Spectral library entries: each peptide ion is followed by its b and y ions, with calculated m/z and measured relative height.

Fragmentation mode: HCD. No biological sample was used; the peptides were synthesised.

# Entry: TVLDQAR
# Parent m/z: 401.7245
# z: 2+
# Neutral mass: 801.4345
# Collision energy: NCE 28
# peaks
1. 175.119|27 [y1]
2. 201.123|216 [b2]
3. 246.156|11 [y2]
4. 301.666|21 [y5^2]
5. 314.207|5 [b3]
6. 351.201|7 [y6^2]
7. 374.215|148 [y3]
8. 429.234|1 [b4]
9. 489.242|183 [y4]
10. 602.326|999 [y5]
11. 701.394|31 [y6]

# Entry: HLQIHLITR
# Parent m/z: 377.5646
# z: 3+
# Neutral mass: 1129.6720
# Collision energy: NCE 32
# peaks
1. 175.119|308 [y1]
2. 190.108|5 [b3^2]
3. 251.150|531 [b2]
4. 276.167|228 [y2]
5. 315.180|218 [b5^2]
6. 320.200|271 [y5^2]
7. 371.722|22 [b6^2]
8. 376.742|36 [y6^2]
9. 379.209|426 [b3]
10. 389.251|678 [y3]
11. 440.772|16 [y7^2]
12. 492.293|418 [b4]
13. 497.314|48 [y8^2]
14. 502.335|999 [y4]
15. 629.352|82 [b5]
16. 639.394|369 [y5]
17. 742.436|8 [b6]
18. 752.478|134 [y6]
19. 880.536|21 [y7]

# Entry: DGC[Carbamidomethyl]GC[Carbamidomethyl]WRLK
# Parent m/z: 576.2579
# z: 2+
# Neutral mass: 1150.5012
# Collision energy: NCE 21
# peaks
1. 147.113|54 [y1]
2. 260.197|32 [y2]
3. 333.086|55 [b3]
4. 390.108|8 [b4]
5. 410.218|7 [y6^2]
6. 416.298|36 [y3]
7. 446.663|20 [b7^2]
8. 490.234|101 [y7^2]
9. 503.205|12 [b8^2]
10. 518.744|999 [y8^2]
11. 550.138|9 [b5]
12. 602.377|60 [y4]
13. 736.218|7 [b6]
14. 762.408|22 [y5]
15. 819.429|118 [y6]
16. 892.319|42 [b7]
17. 1005.403|74 [b8]

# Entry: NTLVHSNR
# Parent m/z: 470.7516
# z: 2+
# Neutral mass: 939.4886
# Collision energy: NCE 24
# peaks
1. 175.119|37 [y1]
2. 216.098|427 [b2]
3. 257.130|111 [y4^2]
4. 289.162|26 [y2]
5. 306.664|131 [y5^2]
6. 329.182|341 [b3]
7. 363.206|404 [y6^2]
8. 376.194|262 [y3]
9. 413.730|244 [y7^2]
10. 428.250|134 [b4]
11. 513.253|999 [y4]
12. 565.309|72 [b5]
13. 612.321|869 [y5]
14. 652.341|9 [b6]
15. 725.405|521 [y6]
16. 826.453|12 [y7]

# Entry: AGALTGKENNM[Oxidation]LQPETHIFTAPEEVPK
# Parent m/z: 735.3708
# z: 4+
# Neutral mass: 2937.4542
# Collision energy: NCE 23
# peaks
1. 129.066|71 [b2]
2. 147.113|7 [y1]
3. 200.103|271 [b3]
4. 244.166|188 [y2]
5. 313.187|140 [b4]
6. 343.234|26 [y3]
7. 349.690|43 [y6^2]
8. 385.208|12 [y7^2]
9. 414.235|129 [b5]
10. 471.256|10 [b6]
11. 472.277|22 [y4]
12. 478.743|91 [b10^2]
13. 509.266|12 [y9^2]
14. 532.275|25 [y14^3]
15. 552.261|238 [b11^2]
16. 574.961|9 [y15^3]
17. 599.351|10 [b7]
18. 608.803|81 [b12^2]
19. 612.656|7 [y16^3]
20. 634.338|25 [y11^2]
21. 641.319|22 [b18^3]
22. 661.668|14 [y17^3]
23. 672.832|107 [b13^2]
24. 684.862|69 [y12^2]
25. 698.372|112 [y6]
26. 699.682|15 [y18^3]
27. 721.359|13 [b14^2]
28. 724.025|8 [b20^3]
29. 728.394|13 [b8]
30. 769.409|51 [y7]
31. 797.909|999 [y14^2]
32. 823.409|26 [y21^3]
33. 836.404|16 [b16^2]
34. 842.416|429 [y22^3]
35. 842.437|429 [b9]
36. 861.938|119 [y15^2]
37. 876.099|824 [y23^3]
38. 904.933|14 [b17^2]
39. 913.793|252 [y24^3]
40. 918.481|224 [y16^2]
41. 931.457|40 [b26^3]
42. 937.472|73 [y25^3]
43. 956.480|94 [b10]
44. 956.480|94 [y26^3]
45. 961.475|10 [b18^2]
46. 991.998|26 [y17^2]
47. 1017.525|131 [y9]
48. 1049.020|11 [y18^2]
49. 1103.515|29 [b11]
50. 1121.052|12 [b21^2]
51. 1130.609|33 [y10]
52. 1170.562|13 [y20^2]
53. 1216.599|22 [b12]
54. 1267.668|11 [y11]
55. 1298.621|9 [b24^2]
56. 1344.658|15 [b13]
57. 1368.716|7 [y12]
58. 1594.811|11 [y14]

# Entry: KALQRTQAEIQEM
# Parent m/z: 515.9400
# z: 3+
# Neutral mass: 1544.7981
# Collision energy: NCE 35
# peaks
1. 150.058|659 [y1]
2. 200.139|31 [b2]
3. 279.101|49 [y2]
4. 313.223|20 [b3]
5. 349.719|5 [b6^2]
6. 413.748|53 [b7^2]
7. 449.267|120 [b8^2]
8. 513.788|999 [b9^2]
9. 570.330|483 [b10^2]
10. 597.383|13 [b5]
11. 634.359|250 [b11^2]
12. 698.881|69 [b12^2]
13. 826.489|28 [b7]
14. 897.526|25 [b8]
15. 1026.569|141 [b9]
16. 1139.653|67 [b10]
17. 1267.712|5 [b11]

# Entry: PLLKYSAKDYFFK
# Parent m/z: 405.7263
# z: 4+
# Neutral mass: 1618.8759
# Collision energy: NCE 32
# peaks
1. 147.113|999 [y1]
2. 211.144|813 [b2]
3. 294.181|665 [y2]
4. 424.221|349 [y6^2]
5. 441.250|391 [y3]
6. 503.256|487 [y8^2]
7. 508.282|321 [y12^3]
8. 584.787|296 [y9^2]
9. 648.835|345 [y10^2]
10. 719.340|648 [y5]
11. 1005.504|373 [y8]

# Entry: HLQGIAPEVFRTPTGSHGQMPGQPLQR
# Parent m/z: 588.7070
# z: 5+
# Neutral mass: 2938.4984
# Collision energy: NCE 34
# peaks
1. 175.119|138 [y1]
2. 251.150|325 [b2]
3. 257.161|305 [y4^2]
4. 275.161|9 [b5^2]
5. 303.178|112 [y2]
6. 379.209|35 [b3]
7. 398.227|31 [y7^2]
8. 416.262|152 [y3]
9. 436.230|125 [b4]
10. 513.314|999 [y4]
11. 516.616|19 [b14^3]
12. 535.623|18 [b15^3]
13. 549.314|142 [b5]
14. 620.352|102 [b6]
15. 624.817|13 [y11^2]
16. 629.327|105 [b18^3]
17. 641.373|12 [y5]
18. 668.333|16 [y12^2]
19. 672.013|395 [b19^3]
20. 715.693|108 [b20^3]
21. 767.052|46 [b22^3]
22. 774.059|30 [y21^3]
23. 795.447|60 [y7]
24. 802.931|17 [b15^2]
25. 846.447|47 [b8]
26. 854.440|14 [y24^3]
27. 926.488|18 [y8]
28. 943.487|20 [b18^2]
29. 1007.516|24 [b19^2]

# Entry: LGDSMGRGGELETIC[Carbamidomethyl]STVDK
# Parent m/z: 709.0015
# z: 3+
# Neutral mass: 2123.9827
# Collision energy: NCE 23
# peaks
1. 147.113|94 [y1]
2. 171.113|248 [b2]
3. 262.140|161 [y2]
4. 286.140|227 [b3]
5. 355.163|106 [y6^2]
6. 361.208|58 [y3]
7. 373.172|135 [b4]
8. 411.705|151 [y7^2]
9. 462.229|218 [y8^2]
10. 480.714|245 [b10^2]
11. 504.212|97 [b5]
12. 526.750|68 [y9^2]
13. 537.256|293 [b11^2]
14. 549.288|317 [y5]
15. 583.292|134 [y10^2]
16. 601.777|727 [b12^2]
17. 652.301|548 [b13^2]
18. 704.835|27 [y13^2]
19. 717.335|47 [b7]
20. 782.885|34 [y14^2]
21. 788.858|87 [b15^2]
22. 811.396|525 [y15^2]
23. 822.403|539 [y7]
24. 831.378|35 [b9]
25. 876.916|330 [y16^2]
26. 882.898|37 [b17^2]
27. 920.432|446 [y17^2]
28. 923.450|999 [y8]
29. 932.432|60 [b18^2]
30. 960.420|409 [b10]
31. 977.946|604 [y18^2]
32. 989.946|70 [b19^2]
33. 1006.457|949 [y19^2]
34. 1052.493|433 [y9]
35. 1073.504|193 [b11]
36. 1165.577|55 [y10]
37. 1202.547|241 [b12]
38. 1303.595|139 [b13]
39. 1416.679|37 [b14]

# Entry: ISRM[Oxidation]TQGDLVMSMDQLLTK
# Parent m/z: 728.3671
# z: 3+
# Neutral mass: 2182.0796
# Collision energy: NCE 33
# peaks
1. 147.113|198 [y1]
2. 201.123|196 [b2]
3. 248.160|221 [y2]
4. 357.224|27 [b3]
5. 361.245|220 [y3]
6. 367.187|34 [b6^2]
7. 453.211|738 [b8^2]
8. 474.329|150 [y4]
9. 509.753|215 [b9^2]
10. 559.287|35 [b10^2]
11. 602.387|136 [y5]
12. 605.308|84 [b5]
13. 717.414|296 [y6]
14. 733.366|90 [b6]
15. 790.388|36 [b7]
16. 848.455|316 [y7]
17. 905.415|999 [b8]
18. 935.487|892 [y8]
19. 1018.499|616 [b9]
20. 1066.527|779 [y9]
21. 1117.567|281 [b10]
22. 1165.596|116 [y10]

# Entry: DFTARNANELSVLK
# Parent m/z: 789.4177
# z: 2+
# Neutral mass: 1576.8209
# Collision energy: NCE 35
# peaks
1. 147.113|869 [y1]
2. 260.197|999 [y2]
3. 263.103|204 [b2]
4. 359.265|200 [y3]
5. 364.150|105 [b3]
6. 435.187|18 [b4]
7. 445.709|76 [b8^2]
8. 446.297|284 [y4]
9. 510.231|475 [b9^2]
10. 559.381|110 [y5]
11. 566.773|73 [b10^2]
12. 591.289|100 [b5]
13. 607.846|13 [y11^2]
14. 610.289|198 [b11^2]
15. 688.424|26 [y6]
16. 705.331|55 [b6]
17. 731.904|187 [y13^2]
18. 776.369|169 [b7]
19. 802.467|19 [y7]
20. 890.411|291 [b8]
21. 987.547|30 [y9]
22. 1019.454|864 [b9]
23. 1132.538|190 [b10]
24. 1214.685|23 [y11]
25. 1219.570|494 [b11]
26. 1318.639|321 [b12]
27. 1431.723|87 [b13]

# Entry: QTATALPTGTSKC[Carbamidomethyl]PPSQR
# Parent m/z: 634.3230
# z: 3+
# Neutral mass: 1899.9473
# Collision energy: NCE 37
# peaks
1. 175.119|166 [y1]
2. 230.114|117 [b2]
3. 244.135|71 [y4^2]
4. 292.661|59 [y5^2]
5. 301.151|35 [b3]
6. 390.210|43 [y3]
7. 480.240|39 [y8^2]
8. 487.262|159 [y4]
9. 559.275|78 [y10^2]
10. 584.315|999 [y5]
11. 586.320|50 [b6]
12. 609.798|135 [y11^2]
13. 658.325|774 [y12^2]
14. 659.327|219 [b13^2]
15. 714.867|145 [y13^2]
16. 744.346|555 [y6]
17. 750.385|29 [y14^2]
18. 800.909|53 [y15^2]
19. 836.428|33 [y16^2]
20. 872.441|157 [y7]
21. 959.473|223 [y8]
22. 1060.520|54 [y9]
23. 1117.542|175 [y10]
24. 1218.590|154 [y11]
25. 1315.642|332 [y12]
26. 1317.647|86 [b13]